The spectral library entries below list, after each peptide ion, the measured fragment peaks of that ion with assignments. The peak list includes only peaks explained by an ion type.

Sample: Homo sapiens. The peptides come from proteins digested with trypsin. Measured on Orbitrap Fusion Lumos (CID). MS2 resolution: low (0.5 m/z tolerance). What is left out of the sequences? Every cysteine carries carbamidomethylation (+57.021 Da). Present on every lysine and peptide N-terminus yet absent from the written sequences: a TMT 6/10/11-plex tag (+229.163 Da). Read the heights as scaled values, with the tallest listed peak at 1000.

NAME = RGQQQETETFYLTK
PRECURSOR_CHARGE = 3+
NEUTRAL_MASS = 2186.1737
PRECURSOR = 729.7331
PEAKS
'376.28' '336' y1
'414.48' '65' b5++
'477.37' '876' y2
'478.49' '371' y2 isotope
'529.59' '133' b7++
'571.38' '73' b3
'590.45' '776' y3
'591.47' '349' y3 isotope
'594.09' '669' b8++
'635.56' '343' b9-H2O++
'644.66' '897' b9++
'682.36' '82' b4-NH3
'699.41' '64' b4
'708.94' '333' b10-H2O++
'718.22' '872' b10++
'753.56' '639' y4
'754.53' '367' y4 isotope
'799.40' '313' b11++
'856.41' '1000' b12++
'900.62' '203' y5
'901.62' '220' y13++
'906.40' '84' b13++
'1001.61' '141' y6
'1002.66' '113' y6 isotope
Confidence: confident